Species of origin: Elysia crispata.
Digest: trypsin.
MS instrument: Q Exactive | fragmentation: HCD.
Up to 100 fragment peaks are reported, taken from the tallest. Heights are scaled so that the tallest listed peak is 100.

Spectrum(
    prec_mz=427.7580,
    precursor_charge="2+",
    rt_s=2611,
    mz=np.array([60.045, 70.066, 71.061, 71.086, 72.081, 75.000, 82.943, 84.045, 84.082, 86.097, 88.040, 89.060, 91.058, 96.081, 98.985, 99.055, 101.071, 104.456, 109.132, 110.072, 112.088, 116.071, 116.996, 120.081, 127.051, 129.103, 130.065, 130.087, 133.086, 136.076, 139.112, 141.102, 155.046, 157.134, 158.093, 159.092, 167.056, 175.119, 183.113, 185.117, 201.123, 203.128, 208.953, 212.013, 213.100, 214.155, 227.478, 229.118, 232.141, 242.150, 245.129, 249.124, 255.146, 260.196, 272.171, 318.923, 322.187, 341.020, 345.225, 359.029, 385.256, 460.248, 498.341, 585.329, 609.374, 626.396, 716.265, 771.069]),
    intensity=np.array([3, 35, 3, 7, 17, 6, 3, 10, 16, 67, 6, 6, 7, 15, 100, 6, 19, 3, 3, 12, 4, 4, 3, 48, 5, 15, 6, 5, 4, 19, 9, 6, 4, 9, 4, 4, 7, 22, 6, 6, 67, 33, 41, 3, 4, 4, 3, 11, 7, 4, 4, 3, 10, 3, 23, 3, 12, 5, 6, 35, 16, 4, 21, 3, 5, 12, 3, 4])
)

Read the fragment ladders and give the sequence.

The precursor ion at m/z 427.7580 carries charge 2+, so its neutral mass is 853.501 Da.

y series, reading in from the C-terminus, initial value water plus a proton (19.018):
y1 175.119: +156.101 = R
y2 272.171: +97.052 = P
y3 385.256: +113.085 = L/I
y4 498.341: +113.085 = L/I
y5 626.396: +128.055 = Q
Delta (MH+ - last y): 228.11 = a mass that would fit D + L/I, or E + V, or M + P

Putting the steps together: [228.11]QLLPR. This is not a full sequence. Leu and Ile weigh the same, so both are written L.

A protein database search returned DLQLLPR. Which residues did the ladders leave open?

DL weighs 228.111, for the gap of 228.11.
Peptide mass: 853.502 Da (calculated).

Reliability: 0.99
Fragment annotation:
70.066: immonium P
84.045: immonium Q-NH3
86.097: immonium L/I
88.040: a1
101.071: immonium Q
112.088: immonium R-NH3
158.093: y1-NH3
175.119: y1
201.123: a2
229.118: b2
255.146: y2-NH3
272.171: y2
385.256: y3
498.341: y4
609.374: y5-NH3
626.396: y5